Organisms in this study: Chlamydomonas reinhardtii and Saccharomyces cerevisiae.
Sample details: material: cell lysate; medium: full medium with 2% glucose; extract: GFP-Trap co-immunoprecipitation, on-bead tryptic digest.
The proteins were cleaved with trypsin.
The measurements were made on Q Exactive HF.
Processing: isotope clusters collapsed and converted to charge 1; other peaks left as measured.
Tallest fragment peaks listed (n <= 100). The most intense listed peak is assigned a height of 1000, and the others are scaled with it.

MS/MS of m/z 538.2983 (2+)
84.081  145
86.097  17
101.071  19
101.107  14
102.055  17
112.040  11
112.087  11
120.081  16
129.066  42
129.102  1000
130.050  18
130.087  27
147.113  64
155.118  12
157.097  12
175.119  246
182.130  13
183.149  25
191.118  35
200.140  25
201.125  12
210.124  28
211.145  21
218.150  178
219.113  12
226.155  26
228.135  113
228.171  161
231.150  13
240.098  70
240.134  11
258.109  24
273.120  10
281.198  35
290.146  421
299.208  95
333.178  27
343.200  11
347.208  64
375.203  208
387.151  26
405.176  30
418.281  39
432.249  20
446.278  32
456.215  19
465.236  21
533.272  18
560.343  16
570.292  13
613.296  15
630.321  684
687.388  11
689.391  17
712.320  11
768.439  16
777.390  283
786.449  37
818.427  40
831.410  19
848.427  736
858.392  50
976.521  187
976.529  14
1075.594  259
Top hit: VKAFPKDDR (0.99)
Mods: none | Elemental formula: C48H78N14O14 | Monoisotopic mass: 1074.5822 Da | Mass error: -0.1 ppm | Intensity explained: 62% | Bond coverage: 8 of 8 | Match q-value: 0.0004 | Measured neutral mass: 1074.582 Da | Residues the ladder does not order: none
Annotated peaks: y1 at 175.12; y2 at 290.15; y3 at 405.18; y4 at 533.27; y5 at 630.32; y6 at 777.39; y7 at 848.43; y8 at 976.52; b2 at 228.17; b3 at 299.21; b4 at 446.28; b7 at 786.45; y2-NH3 at 273.12; y5-NH3 at 613.30; b2-NH3 at 211.15; b3-H2O at 281.20; b7-H2O at 768.44; a4 at 418.28; parent at 1075.59; internal AF-CO at 191.12; internal KA at 200.14; internal AF at 219.11; internal PK at 226.16; internal KAF at 347.21; imm. K-NH3 at 84.08; imm. K at 101.11; imm. R-NH3 at 112.09; imm. F at 120.08